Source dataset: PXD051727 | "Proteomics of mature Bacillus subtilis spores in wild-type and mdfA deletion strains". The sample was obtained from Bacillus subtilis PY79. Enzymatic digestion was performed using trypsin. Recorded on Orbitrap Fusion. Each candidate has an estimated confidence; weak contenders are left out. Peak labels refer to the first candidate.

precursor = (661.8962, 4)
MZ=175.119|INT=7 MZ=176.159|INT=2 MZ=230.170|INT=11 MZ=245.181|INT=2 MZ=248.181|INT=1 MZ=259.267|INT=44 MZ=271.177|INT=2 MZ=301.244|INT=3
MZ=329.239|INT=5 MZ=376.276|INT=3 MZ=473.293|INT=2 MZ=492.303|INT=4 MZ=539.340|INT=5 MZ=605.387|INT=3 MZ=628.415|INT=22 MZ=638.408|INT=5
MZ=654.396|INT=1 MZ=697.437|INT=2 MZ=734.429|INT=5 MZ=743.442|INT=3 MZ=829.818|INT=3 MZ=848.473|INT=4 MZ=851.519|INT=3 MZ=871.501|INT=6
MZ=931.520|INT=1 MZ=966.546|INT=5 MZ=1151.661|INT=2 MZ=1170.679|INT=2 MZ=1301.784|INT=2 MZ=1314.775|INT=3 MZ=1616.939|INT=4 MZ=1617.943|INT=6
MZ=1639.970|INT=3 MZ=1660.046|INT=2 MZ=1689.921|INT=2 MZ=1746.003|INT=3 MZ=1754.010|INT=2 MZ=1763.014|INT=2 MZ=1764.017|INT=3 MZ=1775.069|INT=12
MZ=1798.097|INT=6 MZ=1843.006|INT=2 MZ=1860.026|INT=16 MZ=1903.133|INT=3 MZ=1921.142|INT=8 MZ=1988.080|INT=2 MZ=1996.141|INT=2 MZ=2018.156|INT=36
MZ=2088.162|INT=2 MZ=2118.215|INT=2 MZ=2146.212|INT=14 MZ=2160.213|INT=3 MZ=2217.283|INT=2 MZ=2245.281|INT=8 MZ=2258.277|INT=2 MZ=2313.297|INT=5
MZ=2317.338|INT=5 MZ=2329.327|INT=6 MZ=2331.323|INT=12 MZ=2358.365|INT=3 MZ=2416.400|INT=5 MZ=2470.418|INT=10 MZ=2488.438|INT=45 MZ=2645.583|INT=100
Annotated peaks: y1 175.12; y5 628.42; b1 329.24; b2 492.30; b3 605.39; b4 734.43; b5 848.47; b8 1660.05; b9 1775.07; b10 1903.13; y2-NH3 271.18; b14-NH3^2 1170.68; a1 301.24; intact tag 230.17
Match: (+229.16)-VYLENPK(+229.16)K(+229.16)DQNQVILR (prob. 0.99)
PTMs: a TMT 6/10/11-plex tag on the N-terminus, a TMT 6/10/11-plex tag on K7 and a TMT 6/10/11-plex tag on K8
Molecular formula: C111[13C]12H205N28[15N]3O32
Calculated mass: 2643.5681 Da
Intensity explained: 17%
Cleavages seen: 10 of 15
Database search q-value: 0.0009